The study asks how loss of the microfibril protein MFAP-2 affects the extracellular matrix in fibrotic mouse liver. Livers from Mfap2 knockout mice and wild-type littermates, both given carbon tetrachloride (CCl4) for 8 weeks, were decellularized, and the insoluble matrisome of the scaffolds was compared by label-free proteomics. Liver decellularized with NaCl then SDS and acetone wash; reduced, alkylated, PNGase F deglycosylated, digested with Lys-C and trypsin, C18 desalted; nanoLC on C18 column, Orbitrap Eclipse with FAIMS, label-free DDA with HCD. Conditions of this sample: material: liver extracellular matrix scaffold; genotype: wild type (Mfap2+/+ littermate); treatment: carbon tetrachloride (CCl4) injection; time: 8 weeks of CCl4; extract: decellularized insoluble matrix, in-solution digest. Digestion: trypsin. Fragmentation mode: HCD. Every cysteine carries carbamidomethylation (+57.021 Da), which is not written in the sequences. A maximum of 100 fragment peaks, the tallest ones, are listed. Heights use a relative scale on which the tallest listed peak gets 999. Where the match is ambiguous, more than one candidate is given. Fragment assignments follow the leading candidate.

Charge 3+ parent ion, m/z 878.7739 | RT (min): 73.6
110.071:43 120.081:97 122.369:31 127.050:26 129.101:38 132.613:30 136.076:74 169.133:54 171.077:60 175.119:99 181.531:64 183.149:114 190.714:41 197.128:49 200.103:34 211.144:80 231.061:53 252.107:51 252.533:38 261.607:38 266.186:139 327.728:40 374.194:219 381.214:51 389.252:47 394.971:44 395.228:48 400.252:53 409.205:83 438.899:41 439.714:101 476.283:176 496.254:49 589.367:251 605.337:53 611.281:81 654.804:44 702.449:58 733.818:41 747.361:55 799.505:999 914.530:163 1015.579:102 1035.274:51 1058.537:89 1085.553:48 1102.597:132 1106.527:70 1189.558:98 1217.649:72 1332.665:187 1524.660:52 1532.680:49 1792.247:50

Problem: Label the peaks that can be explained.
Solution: 110.07 = imm. H, 169.13 = internal PV-CO, 171.08 = a2, 175.12 = y1, 183.15 = internal LP-CO, 197.13 = internal PV, 211.14 = internal LP, 231.06 = internal DD, 252.11 = internal HN, 381.21 = a4, 389.25 = y3, 395.23 = internal SLPP, 400.25 = y7^2, 409.21 = b4, 476.28 = y4, 589.37 = y5, 605.34 = b6, 702.45 = y6, 799.51 = y7, 914.53 = y8, 1015.58 = y9, 1058.54 = b10, 1102.60 = y10, 1189.56 = b11, 1217.65 = y11, 1332.67 = y12

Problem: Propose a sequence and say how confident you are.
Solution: (pyro)-QSLPPVTTHNMIDDSTDPILSTIR
Conf.: 0.99

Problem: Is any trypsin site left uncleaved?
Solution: No missed sites.